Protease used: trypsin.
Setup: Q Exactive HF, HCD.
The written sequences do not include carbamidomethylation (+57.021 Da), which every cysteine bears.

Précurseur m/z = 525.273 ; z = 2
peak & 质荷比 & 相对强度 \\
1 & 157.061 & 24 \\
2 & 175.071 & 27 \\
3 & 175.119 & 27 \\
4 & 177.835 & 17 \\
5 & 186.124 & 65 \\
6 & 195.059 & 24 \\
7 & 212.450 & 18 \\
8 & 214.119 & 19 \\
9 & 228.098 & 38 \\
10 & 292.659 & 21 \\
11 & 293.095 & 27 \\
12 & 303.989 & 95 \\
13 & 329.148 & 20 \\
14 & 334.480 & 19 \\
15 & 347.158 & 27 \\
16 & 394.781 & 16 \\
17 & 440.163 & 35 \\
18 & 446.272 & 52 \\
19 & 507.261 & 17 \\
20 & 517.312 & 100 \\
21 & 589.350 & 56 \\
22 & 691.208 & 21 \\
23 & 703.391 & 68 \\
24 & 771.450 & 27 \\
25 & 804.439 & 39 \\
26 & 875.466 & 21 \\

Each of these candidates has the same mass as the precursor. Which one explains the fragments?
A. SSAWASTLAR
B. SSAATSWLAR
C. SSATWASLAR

Choice C, SSATWASLAR. b and y ions that find a matching peak: 4 for A, 4 for B and 8 for C.

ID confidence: 0.98
Fragment annotation: 517.312: y5; 703.391: y6; 446.272: y4; 804.439: y7; 228.098: b3-H2O; 175.071: b2; 347.158: b4; 175.119: y1; 157.061: b2-H2O; 875.466: y8; 329.148: b4-H2O